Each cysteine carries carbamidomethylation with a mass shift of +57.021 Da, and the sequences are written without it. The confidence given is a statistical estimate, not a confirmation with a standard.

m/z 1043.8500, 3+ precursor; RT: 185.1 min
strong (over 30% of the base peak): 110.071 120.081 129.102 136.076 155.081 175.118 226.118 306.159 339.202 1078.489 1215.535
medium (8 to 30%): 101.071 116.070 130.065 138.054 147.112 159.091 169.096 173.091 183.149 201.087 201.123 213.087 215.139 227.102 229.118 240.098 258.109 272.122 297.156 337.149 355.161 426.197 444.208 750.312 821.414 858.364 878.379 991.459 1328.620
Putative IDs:
1) EAATAVEQEKEILLEM[Oxidation]IHSIQNSQDMR (90%)
Modified residues: oxidation on M16 | Molecular formula: C130H217N37O48S2 | Share of listed intensity explained: 53% | Protein: BAG family molecular chaperone regulator 2 (BAG2, O95816) | Residues: 44-70
Peak labels: 101.071 -> imm. Q, 110.071 -> imm. H, 173.091 -> a2, 175.118 -> y1, 201.087 -> b2, 201.123 -> SI internal, 229.118 -> VE internal, 240.098 -> EQ-H2O internal, 258.109 -> EQ internal, 272.122 -> b3, 306.159 -> y2, 355.161 -> b4-H2O, 426.197 -> b5-H2O, 444.208 -> b5, 750.312 -> y6, 878.379 -> y7, 991.459 -> y8, 1078.489 -> y9, 1215.535 -> y10, 1328.620 -> y11

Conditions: The analysed material came from Homo sapiens. Conditions of this sample: material: primary fibroblasts; treatment: untreated control; extract: cytoplasmic fraction; method: LC-MS/MS data-dependent, Q Exactive, label-free. Cleaved with trypsin. Ions fragmented via HCD.